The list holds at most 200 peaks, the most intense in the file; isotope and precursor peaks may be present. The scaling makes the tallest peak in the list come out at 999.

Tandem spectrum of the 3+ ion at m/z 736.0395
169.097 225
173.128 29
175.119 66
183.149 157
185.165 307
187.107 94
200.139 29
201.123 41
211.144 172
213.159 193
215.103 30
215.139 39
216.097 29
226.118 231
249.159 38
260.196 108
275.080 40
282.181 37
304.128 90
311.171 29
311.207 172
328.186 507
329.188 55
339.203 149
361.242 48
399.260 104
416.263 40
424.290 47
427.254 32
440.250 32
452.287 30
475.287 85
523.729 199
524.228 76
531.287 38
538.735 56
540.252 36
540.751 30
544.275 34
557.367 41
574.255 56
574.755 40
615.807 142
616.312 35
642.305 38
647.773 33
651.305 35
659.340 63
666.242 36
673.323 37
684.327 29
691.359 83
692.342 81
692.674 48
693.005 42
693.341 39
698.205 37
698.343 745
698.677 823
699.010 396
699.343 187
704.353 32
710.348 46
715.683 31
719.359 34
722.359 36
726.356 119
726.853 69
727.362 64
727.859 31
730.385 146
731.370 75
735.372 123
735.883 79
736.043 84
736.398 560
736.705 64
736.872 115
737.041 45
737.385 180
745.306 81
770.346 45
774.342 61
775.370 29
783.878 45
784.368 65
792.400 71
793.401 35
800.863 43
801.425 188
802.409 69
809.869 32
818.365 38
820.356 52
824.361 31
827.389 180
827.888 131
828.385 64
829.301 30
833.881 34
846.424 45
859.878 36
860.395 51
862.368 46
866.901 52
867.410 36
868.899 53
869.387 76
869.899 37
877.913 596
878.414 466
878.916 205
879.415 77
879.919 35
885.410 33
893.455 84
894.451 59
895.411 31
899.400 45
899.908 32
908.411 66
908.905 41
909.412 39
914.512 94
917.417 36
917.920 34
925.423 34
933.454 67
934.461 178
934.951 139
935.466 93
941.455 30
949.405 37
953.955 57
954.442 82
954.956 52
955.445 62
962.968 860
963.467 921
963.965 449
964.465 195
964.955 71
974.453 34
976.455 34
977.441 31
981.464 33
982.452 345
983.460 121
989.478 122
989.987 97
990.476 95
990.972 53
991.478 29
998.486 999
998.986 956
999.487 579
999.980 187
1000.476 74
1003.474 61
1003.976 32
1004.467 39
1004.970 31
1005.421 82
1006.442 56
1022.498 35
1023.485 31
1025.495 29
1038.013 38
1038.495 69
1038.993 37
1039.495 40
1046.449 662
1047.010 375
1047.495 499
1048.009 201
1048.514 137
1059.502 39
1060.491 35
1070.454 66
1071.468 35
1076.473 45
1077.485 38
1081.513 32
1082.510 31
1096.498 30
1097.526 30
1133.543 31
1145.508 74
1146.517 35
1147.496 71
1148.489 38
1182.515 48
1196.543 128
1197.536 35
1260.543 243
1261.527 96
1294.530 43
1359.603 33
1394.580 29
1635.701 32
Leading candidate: IPAGLTSDRLC(cam)ETTSENTLK 0.99
Modifications: carbamidomethylation on C11
Precursor error: +0.9 ppm
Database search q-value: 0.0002
Interpreted peaks:
mz,ion
183.149,a2
211.144,b2
226.118,int PAG
260.196,y2
282.181,b3
311.207,a4
339.203,b4
361.242,y3
424.290,a5
440.250,int PAGLT
452.287,b5
475.287,y4
691.359,y6
698.343,y19+++
698.677,y19+++ iso1
699.010,y19+++ iso2
699.343,y19+++ iso3
726.356,y12++
726.853,y12++ iso1
727.362,y12++ iso2
727.859,y12++ iso3
736.043,p+++
783.878,y13++
792.400,y7
793.401,y7 iso1
827.389,y14++
827.888,y14++ iso1
828.385,y14++ iso2
868.899,y15-H2O++
877.913,y15++
878.414,y15++ iso1
878.916,y15++ iso2
879.415,y15++ iso3
893.455,y8
894.451,y8 iso1
934.461,y16++
953.955,y17-H2O++
954.442,y17-NH3++
962.968,y17++
963.467,y17++ iso1
963.965,y17++ iso2
964.465,y17++ iso3
989.478,y18-H2O++
989.987,y18-H2O++ iso1
998.486,y18++
998.986,y18++ iso1
999.487,y18++ iso2
999.980,y18++ iso3
1022.498,y9
1038.013,y19-H2O++
1038.495,y19-NH3++
1038.993,y19-NH3++ iso1
1039.495,y19-NH3++ iso2
1047.010,y19++
1182.515,y10
Probable second peptide in the scan: ADRDEASPYAAM(ox)LAAQDVAAR (3+, m/z 736.68): y1 175.119, y4 416.263, y5 531.287, y7 730.385, b7 745.306, y8 801.425, b9 1005.421, b11 1147.496, b12 1294.530

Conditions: The specimen is from Pocillopora acuta. The study asks which coral proteins change at the onset of metamorphosis, from swimming planula to the metamorphosis-committed settler (stage 4). Pools of larvae from distinct brooding Pocillopora acuta parent colonies were sampled at both stages to consider maternal carry-over effects. Conditions of this sample: material: whole larvae (pool of 10); time: stage 4 settler. The protease used was trypsin. Run on Q Exactive HF, fragmented with HCD.